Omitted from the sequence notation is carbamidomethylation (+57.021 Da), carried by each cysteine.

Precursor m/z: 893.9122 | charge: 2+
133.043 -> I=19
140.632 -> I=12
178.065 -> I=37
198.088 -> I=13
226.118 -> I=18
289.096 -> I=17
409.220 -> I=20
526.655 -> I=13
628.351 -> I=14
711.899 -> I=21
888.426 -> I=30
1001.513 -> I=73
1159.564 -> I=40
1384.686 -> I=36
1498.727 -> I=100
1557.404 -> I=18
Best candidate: CQGGPQSALTQSYSFR
Confidence: 0.90
Modifications: only the fixed ones; Calculated mass: 1785.8104 Da; Precursor error: -0.3 ppm; Explained intensity: 73%; Backbone bonds with an ion: 6 of 15; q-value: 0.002; From protein: Dipeptidyl aminopeptidase/acylaminoacyl peptidase (SAMN05444388_111135, A0A1M5THK4); Protein positions: 409-424; Species: Flavobacterium johnsoniae; Specificity: one end was not made by the enzyme; Stretches of unproven order: C1-Q2, P5-Q6, S7-A8, T10-Y13, S14-R16
Fragment ions: 409.220 y3, 888.426 y7, 1001.513 y8, 1159.564 y10, 1384.686 y12, 1498.727 y14, 289.096 b2, 133.043 a1, 226.118 int PQ

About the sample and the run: Taxonomy: Flavobacterium johnsoniae. Sample details: strain: CJ1827 (streptomycin-resistant derivative of ATCC 17061); material: cell lysate; medium: Casitone Yeast Extract (CYE); extract: anti-GFP co-immunoprecipitation after DSSO cross-linking. The peptides result from digestion with trypsin. Source instrument: Q Exactive Plus. Peaks come from MaxQuant's processed lists, in which most multiply charged fragments are given as 1+.